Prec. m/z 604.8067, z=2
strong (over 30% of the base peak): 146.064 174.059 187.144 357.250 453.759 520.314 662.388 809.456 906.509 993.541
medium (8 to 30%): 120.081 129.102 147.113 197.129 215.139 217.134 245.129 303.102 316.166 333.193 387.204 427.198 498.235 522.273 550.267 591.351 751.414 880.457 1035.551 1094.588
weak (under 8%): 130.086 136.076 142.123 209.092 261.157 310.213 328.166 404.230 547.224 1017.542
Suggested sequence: (+42.01)-MEPFAAYPLK (99%)
Mods: acetylation on the N-terminus | Monoisotopic mass: 1207.5947 Da | Intensity explained: 75% | Backbone bonds with an ion: 8 of 9 | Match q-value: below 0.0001 | Organism: Cricetulus griseus | Order taken from the database: P8-L9
Ion assignments: 120.081: F immonium, 129.102: y1-H2O, 130.086: y1-NH3, 136.076: Y immonium, 146.064: a1, 147.113: y1, 174.059: b1, 217.134: internal-PF-CO, 245.129: internal-PF, 303.102: b2, 316.166: internal-PFA, 357.250: y3, 387.204: internal-PFAA, 453.759: y8++, 520.314: y4, 547.224: b4, 550.267: internal-PFAAY, 591.351: y5, 662.388: y6, 809.456: y7, 906.509: y8, 1017.542: y9-H2O, 1035.551: y9
Another precursor seems to contribute: ITLESFLAWK, 2+, precursor 604.34. Ions: 215.139: b2, 333.193: y2, 404.230: y3, 751.414: y6, 880.457: y7, 993.541: y8, 1094.588: y9

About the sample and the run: This sample is of Cricetulus griseus origin. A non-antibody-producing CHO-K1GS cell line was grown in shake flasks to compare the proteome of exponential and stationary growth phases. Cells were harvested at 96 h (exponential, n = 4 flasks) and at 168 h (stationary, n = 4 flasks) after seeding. Sample conditions: strain: CHO-K1GS (non-antibody producing); material: cell pellet; medium: CD FortiCHO with 4 mM L-glutamine; treatment: cycloheximide before harvest; dose: 100 µg/ml for 5 min; time: 96 h (exponential phase). Digest: trypsin. Measured on Orbitrap Eclipse (HCD).